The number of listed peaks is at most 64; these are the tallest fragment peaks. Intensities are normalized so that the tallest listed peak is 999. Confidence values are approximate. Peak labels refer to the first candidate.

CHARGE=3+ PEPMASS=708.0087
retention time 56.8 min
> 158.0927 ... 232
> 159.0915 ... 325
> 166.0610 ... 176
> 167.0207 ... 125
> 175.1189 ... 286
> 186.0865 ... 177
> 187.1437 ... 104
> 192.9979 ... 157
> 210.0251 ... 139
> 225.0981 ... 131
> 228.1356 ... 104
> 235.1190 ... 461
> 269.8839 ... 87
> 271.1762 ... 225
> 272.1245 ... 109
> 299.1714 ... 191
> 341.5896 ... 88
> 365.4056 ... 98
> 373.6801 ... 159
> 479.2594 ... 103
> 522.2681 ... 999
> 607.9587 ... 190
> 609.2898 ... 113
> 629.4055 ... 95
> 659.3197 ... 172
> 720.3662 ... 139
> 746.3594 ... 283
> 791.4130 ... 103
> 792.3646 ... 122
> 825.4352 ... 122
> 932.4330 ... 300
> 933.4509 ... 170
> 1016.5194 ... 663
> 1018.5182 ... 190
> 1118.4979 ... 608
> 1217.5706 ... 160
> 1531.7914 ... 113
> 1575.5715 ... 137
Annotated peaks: y1 +R (175.12); y4 +PYS (522.27); y5 +H (659.32); y6 +S (746.36); y6^2+ (373.68); y7 +W (932.43); y9 +GE (1118.50); y10 +V (1217.57); y10^2+ (609.29); b2 +NA (186.09); b8 (792.36); a2 (158.09); int. SH (225.10); int. PH (235.12); int. AAE (272.12); immonium W (159.09)
Assignment: NAPHTAAELVGEWSHPYSR
ID confidence: almost certain, 99%
PTMs: none | Chemical formula: C94H136N28O29 | Calculated mass: 2121.0028 Da | Precursor error: +0.7 ppm | Intensity explained: 57% | Bonds covered: 9 of 18 | Precursor neutral mass: 2121.004 Da

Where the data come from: Proteolytic enzyme: trypsin. MS instrument: Q Exactive | fragmentation: HCD.